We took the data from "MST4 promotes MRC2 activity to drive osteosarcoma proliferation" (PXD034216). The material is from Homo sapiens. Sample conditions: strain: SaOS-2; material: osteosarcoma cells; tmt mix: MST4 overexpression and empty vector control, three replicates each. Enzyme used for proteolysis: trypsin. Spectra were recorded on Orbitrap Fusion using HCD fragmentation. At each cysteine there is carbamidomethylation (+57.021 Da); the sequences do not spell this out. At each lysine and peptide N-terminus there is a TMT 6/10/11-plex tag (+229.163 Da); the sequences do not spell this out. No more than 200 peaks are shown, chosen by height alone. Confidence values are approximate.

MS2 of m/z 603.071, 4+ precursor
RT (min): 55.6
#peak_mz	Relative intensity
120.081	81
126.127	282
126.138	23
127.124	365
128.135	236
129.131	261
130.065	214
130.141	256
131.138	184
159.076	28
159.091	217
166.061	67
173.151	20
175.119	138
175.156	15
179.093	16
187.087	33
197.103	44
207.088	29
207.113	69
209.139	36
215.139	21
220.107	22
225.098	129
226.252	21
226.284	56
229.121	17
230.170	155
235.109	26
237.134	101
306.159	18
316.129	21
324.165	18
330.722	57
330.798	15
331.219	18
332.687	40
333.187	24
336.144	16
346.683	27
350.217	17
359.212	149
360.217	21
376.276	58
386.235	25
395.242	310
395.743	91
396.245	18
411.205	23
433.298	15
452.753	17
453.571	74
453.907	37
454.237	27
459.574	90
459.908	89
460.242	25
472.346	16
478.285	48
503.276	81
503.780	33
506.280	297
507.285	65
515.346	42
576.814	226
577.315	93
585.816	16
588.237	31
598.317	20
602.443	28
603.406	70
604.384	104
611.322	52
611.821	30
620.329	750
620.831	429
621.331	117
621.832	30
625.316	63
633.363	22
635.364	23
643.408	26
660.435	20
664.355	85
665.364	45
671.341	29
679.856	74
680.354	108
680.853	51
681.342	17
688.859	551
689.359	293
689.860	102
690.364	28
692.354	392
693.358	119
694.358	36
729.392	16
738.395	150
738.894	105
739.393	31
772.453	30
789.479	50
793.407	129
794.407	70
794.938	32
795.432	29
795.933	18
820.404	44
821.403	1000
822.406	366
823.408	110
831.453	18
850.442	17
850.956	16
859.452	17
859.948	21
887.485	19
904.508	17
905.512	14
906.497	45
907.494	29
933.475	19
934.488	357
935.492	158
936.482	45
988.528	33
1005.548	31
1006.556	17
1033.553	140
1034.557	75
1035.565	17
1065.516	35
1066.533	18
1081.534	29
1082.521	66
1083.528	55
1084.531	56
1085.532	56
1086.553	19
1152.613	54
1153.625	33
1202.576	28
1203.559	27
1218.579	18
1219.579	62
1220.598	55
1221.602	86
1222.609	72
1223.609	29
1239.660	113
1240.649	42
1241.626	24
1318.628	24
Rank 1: EFWEIVHSFTDEQKR, probability 0.99
Modifications: only the fixed ones | Theoretical neutral mass: 2408.2530 Da | Intensity explained: 83% | Backbone bonds with an ion: 13 of 14 | Taxon: Homo sapiens | Precursor neutral mass: 2408.255 Da
Fragment assignments: 120.081 -> immonium F; 126.127 -> reporter ion; 127.124 -> reporter ion; 128.135 -> reporter ion; 129.131 -> reporter ion; 130.141 -> reporter ion; 131.138 -> reporter ion; 159.091 -> immonium W; 175.119 -> y1+; 197.103 -> internal HS-CO; 207.088 -> internal HS-H2O; 207.113 -> internal SF-CO; 209.139 -> internal VH-CO; 225.098 -> internal HS; 230.170 -> intact tag; 235.109 -> internal SF; 237.134 -> internal VH; 316.129 -> internal WE; 324.165 -> internal VHS; 330.722 -> y3++; 331.219 -> a1+; 350.217 -> internal IVH; 359.212 -> b1+; 360.217 -> b1+ isotope; 386.235 -> y4-H2O++; 395.242 -> y4++; 395.743 -> y4++ isotope; 396.245 -> y4++ 2nd isotope; 452.753 -> y5++; 459.574 -> y9+++; 459.908 -> y9+++ isotope; 460.242 -> y9+++ 2nd isotope; 478.285 -> a2+; 503.276 -> y6++; 503.780 -> y6++ isotope; 506.280 -> b2+; 507.285 -> b2+ isotope; 515.346 -> y2-NH3+; 576.814 -> y7++; 577.315 -> y7++ isotope; 585.816 -> b7++; 611.322 -> y8-H2O++; 611.821 -> y8-H2O++ isotope; 620.329 -> y8++; 620.831 -> y8++ isotope; 621.331 -> y8++ 2nd isotope; 621.832 -> y8++ 3rd isotope; 643.408 -> y3-NH3+; 660.435 -> y3+; 664.355 -> a3+; 665.364 -> a3+ isotope; 679.856 -> y9-H2O++; 680.354 -> y9-NH3++; 680.853 -> y9-NH3++ isotope; 688.859 -> y9++; 689.359 -> y9++ isotope; 689.860 -> y9++ 2nd isotope; 690.364 -> y9++ 3rd isotope; 692.354 -> b3+; 693.358 -> b3+ isotope; 694.358 -> b3+ 2nd isotope; 729.392 -> y10-H2O++; 738.395 -> y10++; 738.894 -> y10++ isotope; 739.393 -> y10++ 2nd isotope; 772.453 -> y4-NH3+; 789.479 -> y4+; 793.407 -> a4+; 794.407 -> a4+ isotope; 794.938 -> y11++; 821.403 -> b4+; 822.406 -> b4+ isotope; 823.408 -> b4+ 2nd isotope; 850.442 -> y12-H2O++; 850.956 -> y12-NH3++; 859.452 -> y12++; 859.948 -> y12++ isotope; 887.485 -> y5-NH3+; 904.508 -> y5+; 905.512 -> y5+ isotope; 906.497 -> a5+; 907.494 -> a5+ isotope; 934.488 -> b5+; 935.492 -> b5+ isotope; 988.528 -> y6-NH3+; 1005.548 -> y6+; 1006.556 -> y6+ isotope; 1033.553 -> b6+; 1034.557 -> b6+ isotope; 1035.565 -> b6+ 2nd isotope; 1152.613 -> y7+; 1153.625 -> y7+ isotope; 1239.660 -> y8+